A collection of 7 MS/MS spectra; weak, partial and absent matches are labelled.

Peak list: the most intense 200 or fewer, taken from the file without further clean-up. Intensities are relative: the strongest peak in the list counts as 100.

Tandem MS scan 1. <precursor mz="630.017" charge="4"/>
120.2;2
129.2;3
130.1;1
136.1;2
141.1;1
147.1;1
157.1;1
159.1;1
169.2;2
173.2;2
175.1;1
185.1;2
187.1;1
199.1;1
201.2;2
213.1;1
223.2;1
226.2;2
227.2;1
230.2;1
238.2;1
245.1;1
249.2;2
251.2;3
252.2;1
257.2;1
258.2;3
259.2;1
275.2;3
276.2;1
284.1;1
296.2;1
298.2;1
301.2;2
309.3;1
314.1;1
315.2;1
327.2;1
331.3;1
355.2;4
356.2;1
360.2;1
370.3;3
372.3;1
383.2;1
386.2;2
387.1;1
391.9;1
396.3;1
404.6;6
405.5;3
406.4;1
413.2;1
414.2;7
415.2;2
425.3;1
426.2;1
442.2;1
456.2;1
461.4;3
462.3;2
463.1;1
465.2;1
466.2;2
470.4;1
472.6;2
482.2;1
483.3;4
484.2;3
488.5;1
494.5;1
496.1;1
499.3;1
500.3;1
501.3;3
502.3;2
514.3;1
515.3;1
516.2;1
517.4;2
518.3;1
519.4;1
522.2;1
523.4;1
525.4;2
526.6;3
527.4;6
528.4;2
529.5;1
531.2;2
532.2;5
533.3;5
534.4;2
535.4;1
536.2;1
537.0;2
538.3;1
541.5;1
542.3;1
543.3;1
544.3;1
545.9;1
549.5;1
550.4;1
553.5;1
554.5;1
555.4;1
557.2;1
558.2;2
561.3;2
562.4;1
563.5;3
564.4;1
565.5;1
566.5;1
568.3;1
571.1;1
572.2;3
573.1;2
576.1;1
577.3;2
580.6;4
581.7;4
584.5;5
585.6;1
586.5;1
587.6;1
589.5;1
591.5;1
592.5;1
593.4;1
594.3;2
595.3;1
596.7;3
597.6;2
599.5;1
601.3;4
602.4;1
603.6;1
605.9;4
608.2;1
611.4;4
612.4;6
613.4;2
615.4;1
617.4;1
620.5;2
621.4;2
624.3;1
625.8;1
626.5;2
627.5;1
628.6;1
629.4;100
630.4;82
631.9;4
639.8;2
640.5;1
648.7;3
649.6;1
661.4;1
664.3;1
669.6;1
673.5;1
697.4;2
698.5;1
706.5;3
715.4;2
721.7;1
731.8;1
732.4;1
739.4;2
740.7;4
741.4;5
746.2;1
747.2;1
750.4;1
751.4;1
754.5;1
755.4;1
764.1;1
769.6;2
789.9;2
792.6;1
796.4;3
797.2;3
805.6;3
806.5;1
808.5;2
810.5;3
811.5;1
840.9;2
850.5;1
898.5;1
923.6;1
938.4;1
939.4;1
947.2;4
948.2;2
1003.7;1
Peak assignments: {"175.1": "y1 +R", "661.4": "y5", "808.5": "y6 +F", "923.6": "y7 +D", "648.7": "y10(2+) +EDE", "706.5": "y11(2+) +D", "414.2": "b3 +IYH", "527.4": "b4 +L", "739.4": "b6 +PD", "370.3": "b6(2+)", "810.5": "b7 +A", "611.4": "b10(2+) +ES[Phospho]D", "605.9": "precursor-98(4+)", "120.2": "immonium F", "136.1": "immonium Y", "415.2": "b3 13C", "528.4": "b4 13C", "811.5": "b7 13C"}
Candidates, best first:
- IYHLPDAES[Phospho]DEDEDFKEQTR, 99%

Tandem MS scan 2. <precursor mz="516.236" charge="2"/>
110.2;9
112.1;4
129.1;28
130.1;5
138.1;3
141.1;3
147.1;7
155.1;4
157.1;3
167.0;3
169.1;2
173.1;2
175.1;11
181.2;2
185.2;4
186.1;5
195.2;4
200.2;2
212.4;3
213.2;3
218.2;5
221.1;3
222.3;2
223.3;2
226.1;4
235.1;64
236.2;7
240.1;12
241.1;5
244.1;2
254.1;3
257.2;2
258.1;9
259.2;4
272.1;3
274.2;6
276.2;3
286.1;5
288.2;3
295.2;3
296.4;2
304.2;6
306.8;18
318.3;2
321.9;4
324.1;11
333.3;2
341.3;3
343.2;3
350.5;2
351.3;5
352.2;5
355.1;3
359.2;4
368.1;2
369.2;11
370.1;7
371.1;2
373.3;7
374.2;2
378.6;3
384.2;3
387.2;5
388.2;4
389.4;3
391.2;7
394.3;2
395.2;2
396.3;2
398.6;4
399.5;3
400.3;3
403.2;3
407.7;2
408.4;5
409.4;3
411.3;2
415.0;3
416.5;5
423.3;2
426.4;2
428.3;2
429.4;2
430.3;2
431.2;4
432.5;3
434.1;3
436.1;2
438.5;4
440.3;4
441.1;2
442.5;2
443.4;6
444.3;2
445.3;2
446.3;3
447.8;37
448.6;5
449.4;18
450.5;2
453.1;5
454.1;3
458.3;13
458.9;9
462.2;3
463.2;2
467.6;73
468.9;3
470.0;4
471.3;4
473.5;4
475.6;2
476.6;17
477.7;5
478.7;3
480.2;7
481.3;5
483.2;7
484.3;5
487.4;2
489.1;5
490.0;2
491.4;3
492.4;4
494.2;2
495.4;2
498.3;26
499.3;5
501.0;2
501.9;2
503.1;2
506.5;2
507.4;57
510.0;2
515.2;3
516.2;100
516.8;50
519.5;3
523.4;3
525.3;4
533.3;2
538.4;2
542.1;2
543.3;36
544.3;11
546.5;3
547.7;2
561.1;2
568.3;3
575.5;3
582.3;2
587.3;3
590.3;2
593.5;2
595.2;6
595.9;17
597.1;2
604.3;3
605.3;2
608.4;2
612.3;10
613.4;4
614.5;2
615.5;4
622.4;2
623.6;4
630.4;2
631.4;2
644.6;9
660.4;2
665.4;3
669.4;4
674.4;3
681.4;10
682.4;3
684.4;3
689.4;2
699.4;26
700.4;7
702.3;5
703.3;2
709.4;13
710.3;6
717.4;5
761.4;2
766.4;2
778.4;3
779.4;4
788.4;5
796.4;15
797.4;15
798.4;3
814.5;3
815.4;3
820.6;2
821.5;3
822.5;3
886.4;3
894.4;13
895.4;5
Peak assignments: {"175.1": "y1 +R", "288.2": "y2 +L", "359.2": "y3 +A", "446.3": "y4 +S", "543.3": "y5 +P", "710.3": "y6 +S[Phospho]", "797.4": "y7 +S", "894.4": "y8 +P", "447.8": "y8(2+)", "235.1": "b2 +HP", "489.1": "b4 +SS[Phospho]", "612.3": "y6-98", "306.8": "y6-98(2+)", "699.4": "y7-98", "796.4": "y8-98", "304.2": "b3-18", "391.2": "b4-98", "467.6": "precursor-98(2+)", "507.4": "precursor-18(2+)", "544.3": "y5 13C", "613.4": "y6-98 13C", "700.4": "y7-98 13C", "798.4": "y7 13C", "895.4": "y8 13C"}
Candidates, best first:
- HPSS[Phospho]PSALR, 98%

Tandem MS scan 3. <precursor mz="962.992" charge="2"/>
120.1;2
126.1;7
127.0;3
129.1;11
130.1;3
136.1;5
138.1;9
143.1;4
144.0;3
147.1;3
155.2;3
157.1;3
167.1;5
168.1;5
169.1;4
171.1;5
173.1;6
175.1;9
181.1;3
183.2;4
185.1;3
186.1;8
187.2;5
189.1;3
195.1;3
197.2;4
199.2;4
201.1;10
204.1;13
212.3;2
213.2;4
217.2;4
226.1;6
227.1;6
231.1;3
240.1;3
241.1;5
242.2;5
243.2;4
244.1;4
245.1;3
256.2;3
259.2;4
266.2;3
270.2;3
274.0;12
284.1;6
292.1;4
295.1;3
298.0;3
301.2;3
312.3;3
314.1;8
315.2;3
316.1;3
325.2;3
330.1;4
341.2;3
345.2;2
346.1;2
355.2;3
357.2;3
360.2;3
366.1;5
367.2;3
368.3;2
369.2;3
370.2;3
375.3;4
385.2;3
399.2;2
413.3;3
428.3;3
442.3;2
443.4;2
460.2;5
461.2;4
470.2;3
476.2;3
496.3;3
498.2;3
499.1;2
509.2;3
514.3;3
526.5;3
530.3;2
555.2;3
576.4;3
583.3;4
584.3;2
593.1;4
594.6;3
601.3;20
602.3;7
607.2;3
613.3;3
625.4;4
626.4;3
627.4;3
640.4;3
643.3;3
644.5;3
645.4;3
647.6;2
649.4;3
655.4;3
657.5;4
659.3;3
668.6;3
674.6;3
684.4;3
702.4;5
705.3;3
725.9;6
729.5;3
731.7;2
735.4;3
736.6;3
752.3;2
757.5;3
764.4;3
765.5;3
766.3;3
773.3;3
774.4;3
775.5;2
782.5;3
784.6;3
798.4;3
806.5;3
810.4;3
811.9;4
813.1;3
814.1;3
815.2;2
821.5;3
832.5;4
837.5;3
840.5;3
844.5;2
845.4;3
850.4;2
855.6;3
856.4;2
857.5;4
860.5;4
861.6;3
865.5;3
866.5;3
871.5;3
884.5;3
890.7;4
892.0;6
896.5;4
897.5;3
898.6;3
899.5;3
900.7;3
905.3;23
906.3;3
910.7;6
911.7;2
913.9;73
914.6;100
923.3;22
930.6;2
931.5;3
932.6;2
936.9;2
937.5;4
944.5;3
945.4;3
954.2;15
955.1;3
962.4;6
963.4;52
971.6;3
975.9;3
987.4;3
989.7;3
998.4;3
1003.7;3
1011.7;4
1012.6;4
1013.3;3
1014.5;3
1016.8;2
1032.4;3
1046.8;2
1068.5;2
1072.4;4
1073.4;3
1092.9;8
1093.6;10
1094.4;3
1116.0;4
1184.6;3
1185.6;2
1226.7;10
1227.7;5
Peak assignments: {"175.1": "y1 +R", "274.0": "y2 +V", "601.3": "y5 +PET", "201.1": "b2 +SL", "314.1": "b3 +L", "413.3": "b4 +V", "514.3": "b5 +T", "684.4": "y6-98", "840.5": "y7-98", "1014.5": "y9-98", "1184.6": "y11-98", "496.3": "b5-18", "1226.7": "b12-98", "173.1": "a2", "385.2": "a4", "913.9": "precursor-98(2+)", "954.2": "precursor-18(2+)", "602.3": "y5 13C", "1185.6": "y11-98 13C", "1227.7": "b12-98 13C"}
Candidates, best first:
- SLLVTELGSSRT[Phospho]PETVR, 35%
- SLLVTELGS[Phospho]SRTPETVR, 35%
- SLLVTELGSS[Phospho]RTPETVR, 20%
These differ only in where the modification sits.

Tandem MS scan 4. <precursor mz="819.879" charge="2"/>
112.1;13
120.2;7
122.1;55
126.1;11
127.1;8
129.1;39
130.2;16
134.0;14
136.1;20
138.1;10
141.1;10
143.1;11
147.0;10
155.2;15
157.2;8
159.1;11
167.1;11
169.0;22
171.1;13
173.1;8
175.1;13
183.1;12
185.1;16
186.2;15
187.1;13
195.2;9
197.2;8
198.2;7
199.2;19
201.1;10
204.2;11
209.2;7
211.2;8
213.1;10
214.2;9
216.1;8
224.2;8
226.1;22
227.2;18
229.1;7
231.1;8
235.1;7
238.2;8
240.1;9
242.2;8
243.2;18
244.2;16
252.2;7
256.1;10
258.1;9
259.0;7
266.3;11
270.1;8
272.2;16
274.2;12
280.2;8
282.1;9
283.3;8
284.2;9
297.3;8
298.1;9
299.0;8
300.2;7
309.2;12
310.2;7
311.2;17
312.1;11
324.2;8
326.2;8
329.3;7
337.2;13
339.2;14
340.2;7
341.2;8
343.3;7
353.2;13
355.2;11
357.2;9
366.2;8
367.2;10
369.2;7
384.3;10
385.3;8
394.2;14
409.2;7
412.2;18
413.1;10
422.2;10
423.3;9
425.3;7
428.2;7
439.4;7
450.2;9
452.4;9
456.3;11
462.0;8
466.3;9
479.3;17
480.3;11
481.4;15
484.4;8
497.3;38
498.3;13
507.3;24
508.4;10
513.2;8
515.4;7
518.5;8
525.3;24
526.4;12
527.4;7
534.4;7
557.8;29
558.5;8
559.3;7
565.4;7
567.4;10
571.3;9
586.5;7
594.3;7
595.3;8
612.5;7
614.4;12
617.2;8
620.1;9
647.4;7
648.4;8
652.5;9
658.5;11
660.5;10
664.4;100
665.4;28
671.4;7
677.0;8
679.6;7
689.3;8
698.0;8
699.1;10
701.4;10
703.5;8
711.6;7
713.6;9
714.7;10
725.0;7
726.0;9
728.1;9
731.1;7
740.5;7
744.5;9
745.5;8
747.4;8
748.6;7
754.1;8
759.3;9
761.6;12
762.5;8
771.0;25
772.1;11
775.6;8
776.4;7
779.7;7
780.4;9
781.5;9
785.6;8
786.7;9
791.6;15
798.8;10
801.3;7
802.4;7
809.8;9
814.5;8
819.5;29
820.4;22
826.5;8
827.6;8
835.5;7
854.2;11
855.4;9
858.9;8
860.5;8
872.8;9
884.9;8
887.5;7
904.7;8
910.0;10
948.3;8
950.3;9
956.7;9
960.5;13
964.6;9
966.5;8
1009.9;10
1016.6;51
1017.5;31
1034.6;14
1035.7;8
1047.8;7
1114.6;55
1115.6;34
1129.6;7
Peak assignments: {"175.1": "y1 +R", "272.2": "y2 +P", "567.4": "y5 +PPT", "664.4": "y6 +P", "960.5": "y8 +DT[Phospho]", "1017.5": "y9 +G", "1114.6": "y10 +P", "187.1": "b2 +GE", "244.2": "b3 +G", "341.2": "b4 +P", "412.2": "b5 +A", "525.3": "b6 +I", "157.2": "y1-18", "647.4": "y6-17", "747.4": "y7-98", "1016.6": "y10-98", "1129.6": "y11-98", "169.0": "b2-18", "226.1": "b3-18", "394.2": "b5-18", "507.3": "b6-18", "776.4": "b9-18", "159.1": "a2", "216.1": "a3", "497.3": "a6", "594.3": "a7", "508.4": "b6-18 13C", "665.4": "y6 13C", "1115.6": "y10 13C"}
Candidates, best first:
- GEGPAIPGDT[Phospho]PPPTPR, 95%

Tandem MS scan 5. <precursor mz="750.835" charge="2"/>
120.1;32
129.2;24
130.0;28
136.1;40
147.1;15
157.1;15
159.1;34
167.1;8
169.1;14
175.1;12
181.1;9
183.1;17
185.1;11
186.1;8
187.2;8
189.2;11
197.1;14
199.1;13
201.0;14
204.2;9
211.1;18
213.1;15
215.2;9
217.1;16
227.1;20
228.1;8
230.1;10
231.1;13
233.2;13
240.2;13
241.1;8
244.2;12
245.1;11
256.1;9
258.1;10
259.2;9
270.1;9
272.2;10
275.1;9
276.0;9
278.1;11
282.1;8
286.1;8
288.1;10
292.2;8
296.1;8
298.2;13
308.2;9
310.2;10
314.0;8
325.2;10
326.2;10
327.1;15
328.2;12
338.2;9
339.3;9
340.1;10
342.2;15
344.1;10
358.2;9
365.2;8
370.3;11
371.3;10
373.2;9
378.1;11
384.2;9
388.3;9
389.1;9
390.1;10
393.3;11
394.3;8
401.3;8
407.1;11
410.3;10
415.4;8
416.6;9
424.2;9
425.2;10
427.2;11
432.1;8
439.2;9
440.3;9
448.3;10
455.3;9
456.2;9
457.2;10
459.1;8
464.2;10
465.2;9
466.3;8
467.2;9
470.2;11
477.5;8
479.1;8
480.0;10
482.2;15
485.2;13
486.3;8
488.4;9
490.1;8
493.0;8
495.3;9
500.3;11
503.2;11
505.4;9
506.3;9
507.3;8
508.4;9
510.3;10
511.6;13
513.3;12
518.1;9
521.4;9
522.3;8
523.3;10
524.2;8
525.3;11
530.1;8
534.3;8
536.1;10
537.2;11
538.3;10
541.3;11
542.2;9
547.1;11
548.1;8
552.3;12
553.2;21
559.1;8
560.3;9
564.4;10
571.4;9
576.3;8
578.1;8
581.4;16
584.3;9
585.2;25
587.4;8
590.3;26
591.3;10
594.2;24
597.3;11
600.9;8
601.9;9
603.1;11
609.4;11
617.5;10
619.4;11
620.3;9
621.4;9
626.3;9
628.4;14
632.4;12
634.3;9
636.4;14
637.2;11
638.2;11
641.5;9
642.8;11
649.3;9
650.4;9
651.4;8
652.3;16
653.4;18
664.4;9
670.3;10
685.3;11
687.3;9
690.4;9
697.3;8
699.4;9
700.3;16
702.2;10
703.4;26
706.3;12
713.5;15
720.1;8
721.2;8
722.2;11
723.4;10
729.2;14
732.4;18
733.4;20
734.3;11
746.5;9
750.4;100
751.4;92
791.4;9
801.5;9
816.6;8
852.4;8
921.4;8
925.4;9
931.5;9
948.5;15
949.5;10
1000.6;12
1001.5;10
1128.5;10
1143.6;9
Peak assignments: {"147.1": "y1 +K", "275.1": "y2 +Q", "388.3": "y3 +L", "503.2": "y4 +D", "590.3": "y5 +S", "703.4": "y6 +L", "931.5": "y8 +DL", "217.1": "b2 +SE", "1000.6": "y9-98", "199.1": "b2-18", "700.3": "b6-98", "1128.5": "b10-98", "159.1": "immonium W", "591.3": "y5 13C"}
Candidates, best first:
- SEWS[Phospho]DLLSDLQK, 95%

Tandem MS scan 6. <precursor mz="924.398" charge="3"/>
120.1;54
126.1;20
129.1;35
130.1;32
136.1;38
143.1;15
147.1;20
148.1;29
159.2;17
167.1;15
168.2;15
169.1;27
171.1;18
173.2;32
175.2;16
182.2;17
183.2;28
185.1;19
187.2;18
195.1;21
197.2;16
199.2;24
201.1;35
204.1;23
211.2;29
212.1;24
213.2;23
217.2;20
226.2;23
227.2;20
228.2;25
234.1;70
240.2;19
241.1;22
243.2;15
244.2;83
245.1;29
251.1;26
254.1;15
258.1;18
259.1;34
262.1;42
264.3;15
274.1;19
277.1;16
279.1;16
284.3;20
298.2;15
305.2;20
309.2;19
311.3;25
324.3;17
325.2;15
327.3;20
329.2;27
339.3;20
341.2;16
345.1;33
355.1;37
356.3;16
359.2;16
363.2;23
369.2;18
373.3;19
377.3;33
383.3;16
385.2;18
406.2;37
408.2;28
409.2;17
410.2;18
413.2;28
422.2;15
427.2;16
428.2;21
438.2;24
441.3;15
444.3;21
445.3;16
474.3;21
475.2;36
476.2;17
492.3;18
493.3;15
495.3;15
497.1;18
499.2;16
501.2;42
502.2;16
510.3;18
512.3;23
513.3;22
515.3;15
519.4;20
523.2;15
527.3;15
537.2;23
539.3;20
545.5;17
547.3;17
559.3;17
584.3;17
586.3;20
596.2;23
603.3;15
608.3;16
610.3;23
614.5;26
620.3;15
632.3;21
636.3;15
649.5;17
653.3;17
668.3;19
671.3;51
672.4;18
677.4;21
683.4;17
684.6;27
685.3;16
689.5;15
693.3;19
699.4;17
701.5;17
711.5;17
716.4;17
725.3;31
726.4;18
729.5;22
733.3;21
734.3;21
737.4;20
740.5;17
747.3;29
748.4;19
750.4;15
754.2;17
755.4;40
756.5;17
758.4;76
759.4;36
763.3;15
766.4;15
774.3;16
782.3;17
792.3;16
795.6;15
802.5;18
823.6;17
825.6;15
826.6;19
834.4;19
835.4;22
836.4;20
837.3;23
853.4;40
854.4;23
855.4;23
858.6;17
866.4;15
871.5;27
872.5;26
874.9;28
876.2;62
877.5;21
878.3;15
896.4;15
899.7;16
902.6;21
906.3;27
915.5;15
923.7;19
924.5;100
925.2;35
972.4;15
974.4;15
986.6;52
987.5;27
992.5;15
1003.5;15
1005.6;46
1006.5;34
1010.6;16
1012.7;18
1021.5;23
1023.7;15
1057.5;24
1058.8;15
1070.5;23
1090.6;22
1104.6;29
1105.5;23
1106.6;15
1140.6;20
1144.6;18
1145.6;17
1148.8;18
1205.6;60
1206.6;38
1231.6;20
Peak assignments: {"147.1": "y1 +K", "244.2": "y2 +P", "373.3": "y3 +E", "444.3": "y4 +A", "501.2": "y5 +G", "614.5": "y6 +L", "671.3": "y7 +G", "758.4": "y8 +S", "871.5": "y9 +L", "986.6": "y10 +D", "1057.5": "y11 +A", "1144.6": "y12 +S", "1231.6": "y13 +S", "802.5": "y17(2+)", "262.1": "b2 +NF", "363.2": "b3 +T", "510.3": "b4 +F", "129.1": "y1-18", "226.2": "y2-18", "345.1": "b3-18", "234.1": "a2", "120.1": "immonium F", "502.2": "y5 13C", "672.4": "y7 13C", "759.4": "y8 13C", "987.5": "y10 13C"}
Candidates, best first:
- NFTFNDDFS[Phospho]PSSTSSADLSGLGAEPK, 55%
- NFTFNDDFSPS[Phospho]STSSADLSGLGAEPK, 15%
- NFTFNDDFSPSS[Phospho]TSSADLSGLGAEPK, 10%
- NFTFNDDFSPSST[Phospho]SSADLSGLGAEPK, 10%
These differ only in where the modification sits.

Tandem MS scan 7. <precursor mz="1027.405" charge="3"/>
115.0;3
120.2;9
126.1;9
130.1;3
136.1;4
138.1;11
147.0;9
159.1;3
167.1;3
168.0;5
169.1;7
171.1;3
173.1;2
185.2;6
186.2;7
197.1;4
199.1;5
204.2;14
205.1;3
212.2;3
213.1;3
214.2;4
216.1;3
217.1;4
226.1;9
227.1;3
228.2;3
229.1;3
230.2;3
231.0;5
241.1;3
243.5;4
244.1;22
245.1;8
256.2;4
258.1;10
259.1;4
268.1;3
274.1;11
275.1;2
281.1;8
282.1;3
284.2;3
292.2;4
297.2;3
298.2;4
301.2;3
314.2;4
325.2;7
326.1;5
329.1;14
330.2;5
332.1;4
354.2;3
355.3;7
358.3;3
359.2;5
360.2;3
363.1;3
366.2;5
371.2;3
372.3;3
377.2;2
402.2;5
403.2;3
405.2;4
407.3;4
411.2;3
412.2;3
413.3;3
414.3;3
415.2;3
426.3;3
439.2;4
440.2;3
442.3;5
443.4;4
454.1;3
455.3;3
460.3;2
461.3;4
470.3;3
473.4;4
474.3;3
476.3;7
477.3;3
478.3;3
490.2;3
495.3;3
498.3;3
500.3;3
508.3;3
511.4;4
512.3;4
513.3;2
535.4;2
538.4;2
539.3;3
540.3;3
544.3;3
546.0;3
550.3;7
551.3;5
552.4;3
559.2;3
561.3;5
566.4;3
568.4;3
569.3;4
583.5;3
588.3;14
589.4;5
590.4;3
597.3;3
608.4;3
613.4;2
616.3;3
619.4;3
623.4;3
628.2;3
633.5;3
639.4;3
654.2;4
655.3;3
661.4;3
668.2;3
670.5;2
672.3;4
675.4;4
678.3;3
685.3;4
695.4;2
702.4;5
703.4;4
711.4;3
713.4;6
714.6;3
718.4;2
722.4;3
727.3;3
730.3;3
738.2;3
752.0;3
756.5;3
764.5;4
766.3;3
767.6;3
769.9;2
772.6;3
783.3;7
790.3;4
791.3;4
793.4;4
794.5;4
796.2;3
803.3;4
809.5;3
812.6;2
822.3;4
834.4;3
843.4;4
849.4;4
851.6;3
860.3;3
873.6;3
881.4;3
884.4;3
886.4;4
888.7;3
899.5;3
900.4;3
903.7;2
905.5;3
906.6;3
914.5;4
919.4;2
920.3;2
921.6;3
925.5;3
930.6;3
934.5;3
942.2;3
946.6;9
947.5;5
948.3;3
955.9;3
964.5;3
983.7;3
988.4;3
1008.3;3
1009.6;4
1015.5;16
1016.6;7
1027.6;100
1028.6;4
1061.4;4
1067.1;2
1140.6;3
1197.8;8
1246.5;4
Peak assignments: {"147.0": "y1 +K", "363.1": "y3 +ES", "588.3": "y5 +PQ", "702.4": "y6 +N", "849.4": "y7 +F", "946.6": "y8 +P", "1061.4": "y9 +D", "794.5": "y13(2+)", "258.1": "b2 +AW", "329.1": "b3 +A", "442.3": "b4 +L", "783.3": "b7 +FPP", "120.2": "immonium F", "136.1": "immonium Y", "159.1": "immonium W", "947.5": "y8 13C"}
Candidates, best first:
- AWALFPPSDDYDDT[Phospho]DDDDPFNPQESK, 40%
- AWALFPPS[Phospho]DDYDDTDDDDPFNPQESK, 35%
- AWALFPPSDDY[Phospho]DDTDDDDPFNPQESK, 20%
These differ only in where the modification sits.

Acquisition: Organism of origin: Homo sapiens. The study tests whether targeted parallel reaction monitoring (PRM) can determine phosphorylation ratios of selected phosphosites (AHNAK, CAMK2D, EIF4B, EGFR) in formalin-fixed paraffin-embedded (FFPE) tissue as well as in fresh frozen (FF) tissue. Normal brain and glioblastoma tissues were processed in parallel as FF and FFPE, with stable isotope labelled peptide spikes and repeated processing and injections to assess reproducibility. Spectra were acquired on Orbitrap Fusion Lumos. MS2 resolution: low (0.5 m/z tolerance).